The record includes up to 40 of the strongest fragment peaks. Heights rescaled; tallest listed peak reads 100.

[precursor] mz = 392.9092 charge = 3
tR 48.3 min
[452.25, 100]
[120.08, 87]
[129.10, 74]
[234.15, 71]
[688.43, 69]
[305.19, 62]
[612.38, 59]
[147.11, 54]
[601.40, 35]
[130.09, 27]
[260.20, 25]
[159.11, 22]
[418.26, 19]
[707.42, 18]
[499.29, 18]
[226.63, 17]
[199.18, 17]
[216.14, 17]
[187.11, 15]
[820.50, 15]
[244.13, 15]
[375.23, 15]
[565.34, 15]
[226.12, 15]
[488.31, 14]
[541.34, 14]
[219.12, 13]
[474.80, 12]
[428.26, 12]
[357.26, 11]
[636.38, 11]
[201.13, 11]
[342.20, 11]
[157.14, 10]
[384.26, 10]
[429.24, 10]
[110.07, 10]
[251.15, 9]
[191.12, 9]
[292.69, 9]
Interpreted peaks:
y(1) +K 147.11
y(2) +S 234.15
y(3) +A 305.19
y(4) +F 452.25
y(4)(2+) 226.63
y(5) +I 565.34
y(6) +A 636.38
y(7) +A 707.42
y(8) +L 820.50
y(9)(2+) +K 474.80
b(5) 541.34
b(6) +A 612.38
y(1)-H2O 129.10
y(1)-NH3 130.09
y(2)-H2O 216.14
b(8)-NH3(2+) 428.26
a(2) 201.13
int FA-CO 191.12
int FA 219.12
int DK 244.13
int KLAA 384.26
immonium F 120.08
Peptide candidates:
* LDKLAAIFASK | 99%
Modified residues: none
Mass error: +12.2 ppm
Intensity explained: 68%
Bond coverage: 9 of 10
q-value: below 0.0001
Measured neutral mass: 1175.706 Da
Stretches of unproven order: L1-D2

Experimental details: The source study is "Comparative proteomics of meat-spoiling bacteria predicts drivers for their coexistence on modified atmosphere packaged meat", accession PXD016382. Recorded for this sample: material: bacterial cells; medium: meat simulation medium; time: exponential growth phase. Enzymatic digestion was performed using trypsin. Tandem mass spectra were obtained on Q Exactive HF-X by means of HCD fragmentation.